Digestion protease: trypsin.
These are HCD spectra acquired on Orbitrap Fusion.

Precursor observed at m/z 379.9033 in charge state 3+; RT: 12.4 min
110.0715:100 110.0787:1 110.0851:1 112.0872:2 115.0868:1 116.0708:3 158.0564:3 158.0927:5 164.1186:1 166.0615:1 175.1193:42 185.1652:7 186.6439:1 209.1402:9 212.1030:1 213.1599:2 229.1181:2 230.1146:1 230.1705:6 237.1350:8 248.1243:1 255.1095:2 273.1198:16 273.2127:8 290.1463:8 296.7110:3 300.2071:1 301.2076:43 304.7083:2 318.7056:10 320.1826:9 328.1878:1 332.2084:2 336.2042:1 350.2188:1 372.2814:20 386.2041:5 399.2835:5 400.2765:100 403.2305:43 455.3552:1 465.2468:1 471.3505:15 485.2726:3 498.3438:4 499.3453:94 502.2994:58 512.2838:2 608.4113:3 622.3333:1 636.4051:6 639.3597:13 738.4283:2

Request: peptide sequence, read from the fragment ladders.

Precursor record: m/z 379.9033 | charge 3+ | neutral mass 1136.688 Da.

Here is the y series, read from the C-terminus and starting from water plus a proton (19.018):
y1 175.1193: +156.1015 = R
y2 290.1463: +115.0270 = D
y3 403.2305: +113.0842 = L/I
y4 502.2994: +99.0689 = V
y5 639.3597: +137.0603 = H
y6 738.4283: +99.0686 = V
Interval from the last y ion to the full peptide (MH+): 399.27 = tentatively A + V, or G + L/I, after taking off the terminal +229.16, order unknown

b series (read from the N-terminus; start 1.007, a proton):
b1 301.2076: +300.2003 = A with the terminal +229.16
b2 400.2765: +99.0689 = V
b3 499.3453: +99.0688 = V
b4 636.4051: +137.0598 = H

The matched peptide is (tmt)-AVVHVIDR, calculated mass 1136.687 Da. The steps do not tell L from I, so the letters chosen there are not shown by the ladders.

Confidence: 99%
Assigned peaks:
175.1193 y1
290.1463 y2
403.2305 y3
502.2994 y4
639.3597 y5
320.1826 y5++
738.4283 y6
301.2076 b1
400.2765 b2
499.3453 b3
636.4051 b4
318.7056 b4++
158.0927 y1-NH3
273.1198 y2-NH3
386.2041 y3-NH3
485.2726 y4-NH3
622.3333 y5-NH3
273.2127 a1
372.2814 a2
471.3505 a3
608.4113 a4
185.1652 VI-CO internal
209.1402 VH-CO internal
213.1599 VI internal
229.1181 ID internal
237.1350 VH internal
328.1878 VID internal
336.2042 VVH internal
350.2188 HVI internal
465.2468 HVID internal
110.0715 H immonium
112.0872 R-NH3 immonium
230.1705 cleaved tag